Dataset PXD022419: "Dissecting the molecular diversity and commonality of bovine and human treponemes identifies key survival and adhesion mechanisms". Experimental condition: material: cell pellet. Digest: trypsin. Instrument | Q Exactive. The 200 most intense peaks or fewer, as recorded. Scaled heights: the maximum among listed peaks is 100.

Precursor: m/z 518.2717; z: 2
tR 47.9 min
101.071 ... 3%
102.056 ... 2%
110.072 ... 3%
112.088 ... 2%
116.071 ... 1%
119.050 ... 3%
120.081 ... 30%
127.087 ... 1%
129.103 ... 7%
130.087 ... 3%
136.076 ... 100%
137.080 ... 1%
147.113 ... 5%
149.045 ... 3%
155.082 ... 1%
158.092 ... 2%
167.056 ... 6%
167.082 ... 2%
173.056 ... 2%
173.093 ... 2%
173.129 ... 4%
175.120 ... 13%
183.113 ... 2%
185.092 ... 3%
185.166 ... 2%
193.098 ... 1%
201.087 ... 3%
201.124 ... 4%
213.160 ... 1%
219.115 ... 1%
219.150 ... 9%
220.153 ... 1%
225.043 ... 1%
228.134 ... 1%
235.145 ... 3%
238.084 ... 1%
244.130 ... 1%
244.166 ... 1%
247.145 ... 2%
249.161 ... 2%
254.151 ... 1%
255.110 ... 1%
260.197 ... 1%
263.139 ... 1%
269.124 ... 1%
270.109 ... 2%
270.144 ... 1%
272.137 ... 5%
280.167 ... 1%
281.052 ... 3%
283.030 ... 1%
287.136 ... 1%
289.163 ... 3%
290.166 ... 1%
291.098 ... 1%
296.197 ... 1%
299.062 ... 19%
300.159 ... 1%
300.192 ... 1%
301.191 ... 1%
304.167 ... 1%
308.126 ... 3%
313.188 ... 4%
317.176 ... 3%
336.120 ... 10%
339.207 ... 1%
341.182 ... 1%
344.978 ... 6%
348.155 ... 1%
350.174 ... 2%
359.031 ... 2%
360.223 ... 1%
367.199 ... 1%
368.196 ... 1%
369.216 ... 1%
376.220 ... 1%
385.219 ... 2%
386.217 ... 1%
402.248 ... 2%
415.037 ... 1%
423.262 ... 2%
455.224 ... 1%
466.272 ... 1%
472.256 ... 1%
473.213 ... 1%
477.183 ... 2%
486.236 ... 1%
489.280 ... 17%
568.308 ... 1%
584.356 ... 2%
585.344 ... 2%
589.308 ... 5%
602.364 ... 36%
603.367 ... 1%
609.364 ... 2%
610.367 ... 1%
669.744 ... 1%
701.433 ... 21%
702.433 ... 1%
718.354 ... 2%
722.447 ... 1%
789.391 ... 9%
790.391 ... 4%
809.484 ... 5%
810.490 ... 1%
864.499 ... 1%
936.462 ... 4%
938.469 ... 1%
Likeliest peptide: VFAEVWER (very likely, 90%)
Molecular formula: C49H70N12O13
Calculated monoisotopic mass: 1034.5185 Da
Bond coverage: 5 of 7
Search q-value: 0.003
Measured neutral mass: 1034.529 Da
Stretches of unproven order: V5-E7
Explained peaks: imm F = 120.081 | y1 = 175.120 | y6 = 789.391 | a2 = 219.150 | y4 = 589.308 | y6+i = 790.391 | y7 = 936.462 | y1-NH3 = 158.092 | imm E = 102.056 | b2 = 247.145 | y5 = 718.354 | imm R-NH3 = 112.088 | y3-NH3 = 473.213 | y2-NH3 = 287.136 | a2+i = 220.153
Further peaks fit a co-eluting peptide: GAPSLSVYLK (2+), giving y1 = 147.113 | y2 = 260.197 | y3 = 423.262 | y5 = 609.364 | y6 = 722.447 | y7 = 809.484